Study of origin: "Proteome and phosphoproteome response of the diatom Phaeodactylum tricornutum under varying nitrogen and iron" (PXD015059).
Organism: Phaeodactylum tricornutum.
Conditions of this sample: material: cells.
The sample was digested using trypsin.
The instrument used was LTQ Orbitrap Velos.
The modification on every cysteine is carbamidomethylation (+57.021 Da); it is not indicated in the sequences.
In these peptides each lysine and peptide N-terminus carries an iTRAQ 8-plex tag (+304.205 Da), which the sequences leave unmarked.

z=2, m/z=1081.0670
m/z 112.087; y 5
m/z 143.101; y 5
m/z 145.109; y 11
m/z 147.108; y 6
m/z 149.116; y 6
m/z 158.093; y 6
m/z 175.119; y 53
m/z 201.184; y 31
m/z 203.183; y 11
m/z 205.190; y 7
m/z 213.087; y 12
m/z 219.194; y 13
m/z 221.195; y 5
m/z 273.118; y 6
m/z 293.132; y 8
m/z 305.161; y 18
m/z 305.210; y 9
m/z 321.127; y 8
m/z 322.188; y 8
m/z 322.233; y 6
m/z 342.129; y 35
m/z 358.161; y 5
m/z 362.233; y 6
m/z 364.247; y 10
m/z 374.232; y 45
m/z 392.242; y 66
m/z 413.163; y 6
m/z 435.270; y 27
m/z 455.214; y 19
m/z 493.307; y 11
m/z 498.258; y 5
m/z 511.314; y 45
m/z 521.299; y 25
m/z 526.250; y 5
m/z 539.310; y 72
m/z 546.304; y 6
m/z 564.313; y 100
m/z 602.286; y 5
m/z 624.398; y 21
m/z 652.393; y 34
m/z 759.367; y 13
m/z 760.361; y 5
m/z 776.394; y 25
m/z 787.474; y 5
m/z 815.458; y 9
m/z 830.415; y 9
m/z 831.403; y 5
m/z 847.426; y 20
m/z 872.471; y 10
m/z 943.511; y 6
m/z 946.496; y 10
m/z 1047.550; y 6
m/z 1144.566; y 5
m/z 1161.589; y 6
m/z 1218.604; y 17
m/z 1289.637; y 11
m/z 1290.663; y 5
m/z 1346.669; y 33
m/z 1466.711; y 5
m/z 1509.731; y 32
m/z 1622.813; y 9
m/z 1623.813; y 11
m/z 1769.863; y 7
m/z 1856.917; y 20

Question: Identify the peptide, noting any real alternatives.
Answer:
1) SFIYGAGNTVAPDELFR - high, 99%

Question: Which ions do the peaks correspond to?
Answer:
175.119 → y1
322.188 → y2
435.270 → y3
564.313 → y4
776.394 → y6
847.426 → y7
946.496 → y8
1047.550 → y9
1161.589 → y10
1218.604 → y11
1289.637 → y12
1346.669 → y13
1509.731 → y14
1622.813 → y15
1769.863 → y16
392.242 → b1
539.310 → b2
652.393 → b3
815.458 → b4
872.471 → b5
943.511 → b6
158.093 → y1-NH3
305.161 → y2-NH3
546.304 → y4-H2O
759.367 → y6-NH3
830.415 → y7-NH3
1144.566 → y10-NH3
521.299 → b2-H2O
364.247 → a1
511.314 → a2
624.398 → a3
213.087 → internal PD
273.118 → internal GNT
342.129 → internal PDE
358.161 → internal DEL
413.163 → internal APDE
455.214 → internal PDEL
112.087 → imm R-NH3
305.210 → intact tag
1623.813 → y15+i